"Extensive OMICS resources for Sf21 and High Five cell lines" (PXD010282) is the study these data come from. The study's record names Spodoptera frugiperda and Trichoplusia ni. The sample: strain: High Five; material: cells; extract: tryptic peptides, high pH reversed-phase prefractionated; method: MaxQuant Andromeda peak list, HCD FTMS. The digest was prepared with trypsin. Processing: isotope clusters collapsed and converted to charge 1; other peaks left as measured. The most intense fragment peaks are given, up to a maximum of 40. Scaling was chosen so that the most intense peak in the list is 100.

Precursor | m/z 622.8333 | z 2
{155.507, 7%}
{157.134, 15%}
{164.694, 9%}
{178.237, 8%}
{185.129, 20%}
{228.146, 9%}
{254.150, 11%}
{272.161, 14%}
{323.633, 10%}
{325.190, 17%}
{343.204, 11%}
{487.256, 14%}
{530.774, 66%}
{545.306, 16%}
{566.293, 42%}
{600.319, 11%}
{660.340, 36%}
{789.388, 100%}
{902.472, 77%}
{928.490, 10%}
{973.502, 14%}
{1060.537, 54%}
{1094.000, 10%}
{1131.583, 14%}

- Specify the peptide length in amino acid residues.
  11 residues long.

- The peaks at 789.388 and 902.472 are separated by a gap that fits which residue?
  The two peaks differ by 113.084; this matches leucine or isoleucine (L/I), residue mass 113.084.

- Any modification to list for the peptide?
  No reportable modification.

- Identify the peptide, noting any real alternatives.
  - LASAIEDNQRK (confidence 0.99)

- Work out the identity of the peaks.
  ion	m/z
y6+	789.388
y7+	902.472
y9++	530.774
y9+	1060.537
y10++	566.293
y5+	660.340
b2+	185.129
b4-H2O+	325.190
a2+	157.134
b3+	272.161
y8+	973.502
y8++	487.256
y10+	1131.583
b3-H2O+	254.150
b4+	343.204